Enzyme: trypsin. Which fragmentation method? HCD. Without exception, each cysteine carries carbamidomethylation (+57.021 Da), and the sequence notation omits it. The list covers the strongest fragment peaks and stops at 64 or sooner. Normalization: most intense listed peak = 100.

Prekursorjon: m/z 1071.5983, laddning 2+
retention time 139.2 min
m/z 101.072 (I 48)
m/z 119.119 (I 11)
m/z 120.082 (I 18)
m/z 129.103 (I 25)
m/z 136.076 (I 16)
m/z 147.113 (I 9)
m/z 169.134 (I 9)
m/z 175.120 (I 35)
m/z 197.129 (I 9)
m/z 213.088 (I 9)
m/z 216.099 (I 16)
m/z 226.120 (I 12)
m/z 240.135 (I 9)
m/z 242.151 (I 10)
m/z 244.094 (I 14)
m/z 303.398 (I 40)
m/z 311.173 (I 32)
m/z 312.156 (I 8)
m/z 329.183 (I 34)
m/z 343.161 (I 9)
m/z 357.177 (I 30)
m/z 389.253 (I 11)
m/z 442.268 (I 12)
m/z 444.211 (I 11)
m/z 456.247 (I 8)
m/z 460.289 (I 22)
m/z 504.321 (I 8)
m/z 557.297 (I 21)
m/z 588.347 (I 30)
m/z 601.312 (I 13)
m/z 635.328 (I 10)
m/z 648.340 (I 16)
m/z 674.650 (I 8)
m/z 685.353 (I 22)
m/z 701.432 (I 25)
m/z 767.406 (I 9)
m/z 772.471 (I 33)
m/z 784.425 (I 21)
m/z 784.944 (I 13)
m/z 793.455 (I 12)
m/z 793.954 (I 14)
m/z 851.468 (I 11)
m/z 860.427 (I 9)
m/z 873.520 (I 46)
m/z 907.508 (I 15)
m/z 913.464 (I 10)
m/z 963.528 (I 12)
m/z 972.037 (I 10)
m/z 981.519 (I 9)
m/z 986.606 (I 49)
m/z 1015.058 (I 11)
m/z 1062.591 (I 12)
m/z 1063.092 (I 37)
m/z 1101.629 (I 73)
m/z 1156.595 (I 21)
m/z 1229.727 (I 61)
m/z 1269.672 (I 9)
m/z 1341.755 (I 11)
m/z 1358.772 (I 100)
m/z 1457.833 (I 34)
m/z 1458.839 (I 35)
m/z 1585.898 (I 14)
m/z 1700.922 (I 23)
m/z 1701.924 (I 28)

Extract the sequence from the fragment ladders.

The neutral mass of the precursor (m/z 1071.5983, 2+) is 2141.182 Da.

In the y series, reading runs from the C-terminus and begins at water plus a proton (19.018):
y1 175.120: +156.102 = R
y3 389.253: +214.133 = maybe L/I + T; order not shown
y4 460.289: +71.036 = A
y5 588.347: +128.058 = Q
y6 701.432: +113.085 = L/I
y7 772.471: +71.039 = A
y8 873.520: +101.049 = T
y9 986.606: +113.086 = L/I
y10 1101.629: +115.023 = D
y11 1229.727: +128.098 = K
y12 1358.772: +129.045 = E
y13 1457.833: +99.061 = V
y14 1585.898: +128.065 = Q
y15 1700.922: +115.024 = D
Whole peptide (MH+) minus the last y ion: 441.27 = a gap of unknown composition

b series read N-terminus first; origin at a proton (1.007):
b? 329.183: +328.176 = a gap of unknown composition
b? 442.268: +113.085 = L/I
b? 557.297: +115.029 = D
b? 685.353: +128.056 = Q
b? 784.425: +99.072 = V
b? 913.464: +129.039 = E
b? 1156.595: +243.131 = maybe D + K, or R + S; order not shown
b? 1269.672: +113.077 = L/I

These singly charged ions give only part of the sequence: <328.176>LDQVEKDLTALQA<214.133>R. L = Leu or Ile.

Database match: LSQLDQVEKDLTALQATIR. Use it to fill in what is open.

Gap 328.176 -> LSQ (328.175)
Gap 214.133 -> TI (214.132)
The peptide's calculated mass is 2141.169 Da.

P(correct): 0.99
Peak labels: immonium Q at 101.072; y1 at 175.120; SQ internal at 216.099; QL internal at 242.151; DQ internal at 244.094; b3-H2O at 311.173; b3-NH3 at 312.156; b3 at 329.183; DQV internal at 343.161; QLD internal at 357.177; y3 at 389.253; b4 at 442.268; SQLD internal at 444.211; LDQV internal at 456.247; y4 at 460.289; b5 at 557.297; y5 at 588.347; b6 at 685.353; y6 at 701.432; b7-NH3 at 767.406; y7 at 772.471; b7 at 784.425; y14-NH3++ at 784.944; y14++ at 793.455; y14++ iso1 at 793.954; y8 at 873.520; y16++ at 907.508; b8 at 913.464; y9 at 986.606; y18++ at 1015.058; precursor-H2O++ at 1062.591; precursor-NH3++ at 1063.092; y10 at 1101.629; b10 at 1156.595; y11 at 1229.727; b11 at 1269.672; y12-NH3 at 1341.755; y12 at 1358.772; y13 at 1457.833; y13 iso1 at 1458.839; y14 at 1585.898; y15 at 1700.922; y15 iso1 at 1701.924